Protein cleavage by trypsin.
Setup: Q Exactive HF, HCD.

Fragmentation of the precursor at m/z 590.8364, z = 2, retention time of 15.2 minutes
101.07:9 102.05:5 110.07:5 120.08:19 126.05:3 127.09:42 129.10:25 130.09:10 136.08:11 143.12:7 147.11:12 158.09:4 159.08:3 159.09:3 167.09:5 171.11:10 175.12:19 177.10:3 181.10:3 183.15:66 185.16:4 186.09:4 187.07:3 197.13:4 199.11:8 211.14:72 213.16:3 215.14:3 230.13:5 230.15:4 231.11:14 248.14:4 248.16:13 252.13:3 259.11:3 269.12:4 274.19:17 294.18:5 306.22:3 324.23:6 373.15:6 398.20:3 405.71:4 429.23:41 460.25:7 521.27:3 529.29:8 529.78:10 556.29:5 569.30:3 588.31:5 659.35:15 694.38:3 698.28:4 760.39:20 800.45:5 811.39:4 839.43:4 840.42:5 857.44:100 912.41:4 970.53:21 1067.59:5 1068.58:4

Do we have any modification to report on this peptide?
No reportable modification.

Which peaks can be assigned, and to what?
immonium Q 101.07
immonium E 102.05
y1-17 158.09
internal GE-28 159.08
internal PT-28 171.11
y1 175.12
internal PT-18 181.10
a2 183.15
internal QG 186.09
internal GE 187.07
internal PT 199.11
b2 211.14
y2 274.19
b3-18 306.22
b3 324.23
internal PTAQ 398.20
y8^2 429.23
y4 460.25
y5 588.31
y6 659.35
y7 760.39
y8-18 839.43
y8-17 840.42
y8 857.44
y9 970.53
y10 1067.59

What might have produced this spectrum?
LPLPTAQGEVR (0.99)

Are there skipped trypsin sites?
Missed cleavages: none.

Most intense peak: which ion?
Assignment for m/z 857.44: y8, i.e. the last 8 residues (PTAQGEVR), charge 1+.

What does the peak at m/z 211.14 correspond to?
The m/z 211.14 peak is b2, meaning the first 2 residues (LP), charge 1+.